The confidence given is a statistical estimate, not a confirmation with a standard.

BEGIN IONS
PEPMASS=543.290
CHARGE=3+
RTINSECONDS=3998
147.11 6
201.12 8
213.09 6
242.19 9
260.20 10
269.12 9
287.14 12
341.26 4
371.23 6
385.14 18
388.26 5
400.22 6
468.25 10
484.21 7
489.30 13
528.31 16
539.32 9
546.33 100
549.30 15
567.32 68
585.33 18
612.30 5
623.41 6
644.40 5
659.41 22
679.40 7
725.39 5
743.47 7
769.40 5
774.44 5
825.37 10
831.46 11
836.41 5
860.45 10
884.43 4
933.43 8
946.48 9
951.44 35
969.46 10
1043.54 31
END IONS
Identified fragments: 147.11 [y1 +K], 260.20 [y2 +L], 388.26 [y3 +Q], 489.30 [y4 +T], 546.33 [y5 +G], 659.41 [y6 +I], 774.44 [y7 +D], 831.46 [y8 +G], 946.48 [y9 +D], 1043.54 [y10 +P], 585.33 [b5], 969.46 [b9], 242.19 [y2-H2O], 371.23 [y3-NH3], 528.31 [y5-H2O], 468.25 [b4-H2O], 567.32 [b5-H2O], 836.41 [b8-H2O], 951.44 [b9-H2O], 612.30 [b12-NH3++], 213.09 [int. PD], 269.12 [int. GTQ-H2O], 287.14 [int. GTQ], 341.26 [int. LKV], 385.14 [int. PDGD], 400.22 [int. IGTQ]
Top hit: EDLKVPDGDIGTQLK (near certain, 99%)
Formula: C70H118N18O26 | Intensity explained: 81% | Protein match: Eukaryotic translation initiation factor 5A (g.17270, A0A1B6GK56) | Residues whose order the peaks leave open: E1-V5

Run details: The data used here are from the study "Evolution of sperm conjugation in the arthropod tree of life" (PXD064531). Sample conditions: organism: Cuerna striata; material: spermatostyles (pooled from several males); extract: SDS-PAGE gel slice, in-gel tryptic digest; fraction: gel slice 4. Digested with trypsin. MS instrument: Orbitrap Fusion Lumos.